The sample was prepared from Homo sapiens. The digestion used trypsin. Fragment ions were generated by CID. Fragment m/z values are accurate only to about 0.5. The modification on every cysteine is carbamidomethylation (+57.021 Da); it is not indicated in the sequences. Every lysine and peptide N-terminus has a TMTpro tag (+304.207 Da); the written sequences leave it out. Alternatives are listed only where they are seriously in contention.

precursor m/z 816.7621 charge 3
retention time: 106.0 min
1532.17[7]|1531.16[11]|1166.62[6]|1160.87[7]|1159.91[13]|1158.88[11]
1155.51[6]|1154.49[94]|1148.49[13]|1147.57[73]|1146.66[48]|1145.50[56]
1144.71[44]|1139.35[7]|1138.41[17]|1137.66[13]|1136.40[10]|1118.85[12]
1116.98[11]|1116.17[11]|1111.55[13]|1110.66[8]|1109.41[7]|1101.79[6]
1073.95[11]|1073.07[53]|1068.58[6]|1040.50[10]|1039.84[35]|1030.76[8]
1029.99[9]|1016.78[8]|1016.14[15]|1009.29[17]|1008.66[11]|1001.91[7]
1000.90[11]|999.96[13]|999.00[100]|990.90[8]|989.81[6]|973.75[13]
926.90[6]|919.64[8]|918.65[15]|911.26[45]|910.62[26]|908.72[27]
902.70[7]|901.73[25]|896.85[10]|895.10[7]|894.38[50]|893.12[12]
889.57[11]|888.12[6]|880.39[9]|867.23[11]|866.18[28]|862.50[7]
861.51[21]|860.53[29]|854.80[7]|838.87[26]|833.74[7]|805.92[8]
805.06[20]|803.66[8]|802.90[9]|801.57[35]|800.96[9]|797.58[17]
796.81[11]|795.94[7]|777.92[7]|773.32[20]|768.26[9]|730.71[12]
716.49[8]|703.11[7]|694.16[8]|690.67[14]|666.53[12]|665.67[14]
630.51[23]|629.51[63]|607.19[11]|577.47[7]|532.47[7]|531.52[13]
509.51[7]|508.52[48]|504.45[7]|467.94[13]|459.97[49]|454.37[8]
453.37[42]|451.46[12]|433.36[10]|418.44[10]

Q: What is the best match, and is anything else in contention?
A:
1. QAWLGEEVLAEPRPDMFR: 0.99

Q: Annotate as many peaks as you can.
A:
453.37  y3
918.65  y7
459.97  y7 2+
730.71  y12 2+
880.39  y15 2+
1008.66  y17 2+
433.36  b1
504.45  b2
860.53  b5
999.00  b15 2+
1137.66  b17 2+
454.37  y3 isotope
919.64  y7 isotope

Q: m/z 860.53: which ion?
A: m/z 860.53 is b5: the first 5 residues (QAWLG), charge 1+.